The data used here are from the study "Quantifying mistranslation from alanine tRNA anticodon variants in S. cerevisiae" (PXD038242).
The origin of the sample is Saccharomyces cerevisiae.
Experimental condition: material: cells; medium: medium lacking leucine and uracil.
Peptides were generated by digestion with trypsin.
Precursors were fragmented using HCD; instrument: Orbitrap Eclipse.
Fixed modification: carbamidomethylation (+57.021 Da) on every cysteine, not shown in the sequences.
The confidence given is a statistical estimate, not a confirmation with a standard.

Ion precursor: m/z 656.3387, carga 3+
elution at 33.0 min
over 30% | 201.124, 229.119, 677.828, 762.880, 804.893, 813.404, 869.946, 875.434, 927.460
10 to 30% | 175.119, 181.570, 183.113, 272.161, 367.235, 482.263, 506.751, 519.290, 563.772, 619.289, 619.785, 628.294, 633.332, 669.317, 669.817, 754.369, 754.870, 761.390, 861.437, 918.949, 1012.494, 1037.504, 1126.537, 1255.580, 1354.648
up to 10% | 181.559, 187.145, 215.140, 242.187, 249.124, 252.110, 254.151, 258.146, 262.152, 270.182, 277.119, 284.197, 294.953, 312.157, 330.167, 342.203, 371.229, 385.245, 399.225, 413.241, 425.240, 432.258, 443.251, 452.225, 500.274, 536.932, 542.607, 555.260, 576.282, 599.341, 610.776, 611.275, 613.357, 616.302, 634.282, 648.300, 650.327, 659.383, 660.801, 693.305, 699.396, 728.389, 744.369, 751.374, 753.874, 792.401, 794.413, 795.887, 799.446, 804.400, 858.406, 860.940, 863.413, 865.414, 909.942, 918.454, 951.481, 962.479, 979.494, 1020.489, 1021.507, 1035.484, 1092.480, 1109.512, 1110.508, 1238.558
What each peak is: {"y1": 175.119, "int. IT-CO": 187.145, "a2": 201.124, "int. IT": 215.140, "b2": 229.119, "int. K(+42.01)V-CO": 242.187, "int. NH": 252.110, "int. TK(+42.01)-H2O": 254.151, "int. SK(+42.01)": 258.146, "y2": 262.152, "int. K(+42.01)V": 270.182, "int. TK(+42.01)": 272.161, "int. DIT-H2O": 312.157, "int. DIT": 330.167, "b3": 342.203, "int. ITK(+42.01)-H2O": 367.235, "int. TK(+42.01)V": 371.229, "int. ITK(+42.01)": 385.245, "int. K(+42.01)VE": 399.225, "b4-H2O": 425.240, "y3": 432.258, "b4": 443.251, "int. DITK(+42.01)": 500.274, "y8++": 506.751, "y4": 519.290, "y13+++": 542.607, "y9-NH3++": 555.260, "y9++": 563.772, "b5": 613.357, "y5-NH3": 616.302, "y10-H2O++": 619.289, "y10-NH3++": 619.785, "y10++": 628.294, "y5": 633.332, "y11-NH3++": 669.317, "y11-NH3++ iso1": 669.817, "y11++": 677.828, "y6-NH3": 744.369, "y12-H2O++": 753.874, "y12-NH3++": 754.369, "y12-NH3++ iso1": 754.870, "y6": 761.390, "y12++": 762.880, "y13-H2O++": 804.400, "y13-NH3++": 804.893, "y13++": 813.404, "y7-NH3": 858.406, "y14-H2O++": 860.940, "y14-NH3++": 861.437, "y14++": 869.946, "y7": 875.434, "y15-H2O++": 918.454, "y15-NH3++": 918.949, "y15++": 927.460, "y8": 1012.494, "y9-NH3": 1109.512, "y9-NH3 iso1": 1110.508, "y9": 1126.537, "y10-NH3": 1238.558, "y10": 1255.580, "y11": 1354.648}
Call: IDITK(+42.01)VENHNQNSK(+42.01)SR
Posterior probability: 0.90
Molecular formula: C81H135N27O30
Theoretical neutral mass: 1965.9868 Da
Share of listed intensity explained: 83%
Measured neutral mass: 1965.994 Da
Stretches of unproven order: none